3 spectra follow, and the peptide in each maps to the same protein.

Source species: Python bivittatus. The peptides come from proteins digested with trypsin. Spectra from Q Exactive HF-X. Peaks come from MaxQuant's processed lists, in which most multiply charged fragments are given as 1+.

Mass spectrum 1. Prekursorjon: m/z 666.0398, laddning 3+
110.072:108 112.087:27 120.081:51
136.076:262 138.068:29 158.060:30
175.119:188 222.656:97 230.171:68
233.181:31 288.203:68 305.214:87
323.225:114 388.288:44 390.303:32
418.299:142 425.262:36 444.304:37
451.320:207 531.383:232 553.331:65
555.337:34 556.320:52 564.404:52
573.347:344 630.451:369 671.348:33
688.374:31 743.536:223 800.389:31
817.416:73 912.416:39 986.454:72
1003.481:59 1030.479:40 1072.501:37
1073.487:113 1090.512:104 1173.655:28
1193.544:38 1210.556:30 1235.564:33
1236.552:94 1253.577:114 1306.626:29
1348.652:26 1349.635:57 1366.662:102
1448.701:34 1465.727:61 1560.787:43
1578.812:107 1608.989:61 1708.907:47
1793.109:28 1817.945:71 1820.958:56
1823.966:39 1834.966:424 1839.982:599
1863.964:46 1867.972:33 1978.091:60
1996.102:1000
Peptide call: [+304.2071]-LLVLYSGEEDERLR
Assignment confidence: almost certain
Alternatives: none found
Peak annotations:
112.087	Imm-R-NH3
136.076	Imm-Y
175.119	y(1)
222.656	y(3)++
288.203	y(2)
305.214	intact tag
390.303	a(1)
418.299	b(1)
444.304	y(3)
531.383	b(2)
555.337	y(4)-H2O
556.320	y(4)-NH3
573.347	y(4)
630.451	b(3)
671.348	y(5)-NH3
688.374	y(5)
743.536	b(4)
800.389	y(6)-NH3
817.416	y(6)
986.454	y(8)-NH3
1003.481	y(8)
1072.501	y(9)-H2O
1073.487	y(9)-NH3
1090.512	y(9)
1235.564	y(10)-H2O
1236.552	y(10)-NH3
1253.577	y(10)
1348.652	y(11)-H2O
1349.635	y(11)-NH3
1366.662	y(11)
1448.701	y(12)-NH3
1465.727	y(12)
1578.812	y(13)
1708.907	b(12)
1996.102	p

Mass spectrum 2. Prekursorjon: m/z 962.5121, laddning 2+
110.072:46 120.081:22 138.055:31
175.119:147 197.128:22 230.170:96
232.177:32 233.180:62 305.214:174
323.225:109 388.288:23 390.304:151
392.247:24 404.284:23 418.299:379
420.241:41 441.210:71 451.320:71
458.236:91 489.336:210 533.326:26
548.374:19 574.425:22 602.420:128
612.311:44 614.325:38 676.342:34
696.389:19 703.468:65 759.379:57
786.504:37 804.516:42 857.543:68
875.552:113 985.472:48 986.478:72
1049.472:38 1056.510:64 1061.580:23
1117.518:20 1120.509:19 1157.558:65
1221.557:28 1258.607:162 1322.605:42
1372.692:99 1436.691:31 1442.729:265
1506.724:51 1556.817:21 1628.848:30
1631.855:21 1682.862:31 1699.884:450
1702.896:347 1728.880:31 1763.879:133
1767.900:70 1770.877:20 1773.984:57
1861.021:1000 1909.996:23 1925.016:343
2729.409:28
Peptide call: [+304.2071]-IAITTAPEM[+15.9949]AFPGER
Assignment confidence: almost certain
Alternatives: none found
Peak annotations:
120.081	Imm-F
175.119	y(1)
305.214	intact tag
390.304	a(1)
418.299	b(1)
441.210	y(4)-NH3
458.236	y(4)
489.336	b(2)
574.425	a(3)
602.420	b(3)
676.342	y(6)
703.468	b(4)
759.379	y(7)-CH4SO
786.504	b(5)-H2O
804.516	b(5)
857.543	b(6)-H2O
875.552	b(6)
985.472	y(9)-CH4SO
1049.472	y(9)
1056.510	y(10)-CH4SO
1120.509	y(10)
1157.558	y(11)-CH4SO
1221.557	y(11)
1258.607	y(12)-CH4SO
1322.605	y(12)
1442.729	y(14)-CH4SO
1506.724	y(14)

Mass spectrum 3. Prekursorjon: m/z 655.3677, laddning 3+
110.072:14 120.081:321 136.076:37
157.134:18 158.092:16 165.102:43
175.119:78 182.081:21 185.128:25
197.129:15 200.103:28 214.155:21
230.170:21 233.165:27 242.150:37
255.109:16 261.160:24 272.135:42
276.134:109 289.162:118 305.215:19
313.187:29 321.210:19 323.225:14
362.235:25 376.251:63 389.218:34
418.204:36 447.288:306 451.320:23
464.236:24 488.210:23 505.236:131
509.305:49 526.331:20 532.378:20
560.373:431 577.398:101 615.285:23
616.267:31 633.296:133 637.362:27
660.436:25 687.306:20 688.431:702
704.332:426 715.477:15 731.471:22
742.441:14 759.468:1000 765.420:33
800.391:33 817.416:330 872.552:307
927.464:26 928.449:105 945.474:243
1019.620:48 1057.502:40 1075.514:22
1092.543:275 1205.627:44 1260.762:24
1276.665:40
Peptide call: [+304.2071]-AALQALFQLAQSENR
Assignment confidence: almost certain
Alternatives: none found
Peak annotations:
120.081	Imm-F
157.134	internal AL-CO
158.092	y(1)-NH3
175.119	y(1)
185.128	internal AL
200.103	internal QA
214.155	internal LQ-CO
233.165	internal LF-CO
242.150	internal LQ
261.160	internal LF
272.135	y(2)-NH3
276.134	internal FQ
289.162	y(2)
305.215	intact tag
313.187	internal ALQ
376.251	b(1)
389.218	internal LFQ
418.204	y(3)
447.288	b(2)
464.236	y(8)-H2O++
488.210	y(4)-NH3
505.236	y(4)
532.378	a(3)
560.373	b(3)
615.285	y(5)-H2O
616.267	y(5)-NH3
633.296	y(5)
660.436	a(4)
687.306	y(6)-NH3
688.431	b(4)
704.332	y(6)
731.471	a(5)
742.441	b(5)-NH3
759.468	b(5)
800.391	y(7)-NH3
817.416	y(7)
872.552	b(6)
927.464	y(8)-H2O
928.449	y(8)-NH3
945.474	y(8)
1019.620	b(7)
1075.514	y(9)-NH3
1092.543	y(9)
1205.627	y(10)
1260.762	b(9)
1276.665	y(11)

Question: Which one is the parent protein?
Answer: Protein unc-45 homolog A (UNC45A, A0A9F5IU78).

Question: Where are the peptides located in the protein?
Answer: AALQALFQLAQSENR (427-441), IAITTAPEMAFPGER (572-586), LLVLYSGEEDERLR (679-692).

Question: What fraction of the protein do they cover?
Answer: 44 of 807 residues covered (5%).